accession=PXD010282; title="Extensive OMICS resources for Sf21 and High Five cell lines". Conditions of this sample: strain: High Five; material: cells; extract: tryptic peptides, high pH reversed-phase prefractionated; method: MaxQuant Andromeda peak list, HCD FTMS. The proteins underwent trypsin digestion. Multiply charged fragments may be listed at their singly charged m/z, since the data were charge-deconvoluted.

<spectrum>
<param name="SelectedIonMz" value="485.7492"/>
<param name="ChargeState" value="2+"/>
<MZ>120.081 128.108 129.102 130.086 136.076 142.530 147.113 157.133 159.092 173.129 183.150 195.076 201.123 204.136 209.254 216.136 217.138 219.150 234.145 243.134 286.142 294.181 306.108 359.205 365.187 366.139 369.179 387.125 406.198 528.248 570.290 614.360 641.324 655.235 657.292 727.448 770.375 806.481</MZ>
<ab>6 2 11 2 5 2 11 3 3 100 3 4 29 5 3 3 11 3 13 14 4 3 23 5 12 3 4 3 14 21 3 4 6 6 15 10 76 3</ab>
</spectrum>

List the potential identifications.
SILEYMSK (0.99)

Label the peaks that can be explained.
* 147.113 = y1
* 234.145 = y2
* 365.187 = y3
* 528.248 = y4
* 657.292 = y5
* 770.375 = y6
* 201.123 = b2
* 129.102 = y1-H2O
* 130.086 = y1-NH3
* 216.136 = y2-H2O
* 173.129 = a2
* 243.134 = internal LE
* 406.198 = internal LEY
* 136.076 = immonium Y

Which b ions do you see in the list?
b2.

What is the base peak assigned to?
The ion a2 gives the peak at m/z 173.129; it corresponds to the first 2 residues (SI), charge 1+, minus CO.

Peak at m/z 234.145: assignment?
The annotation at m/z 234.145 is y2, which stands for the last 2 residues (SK), charge 1+.

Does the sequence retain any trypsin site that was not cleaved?
Zero.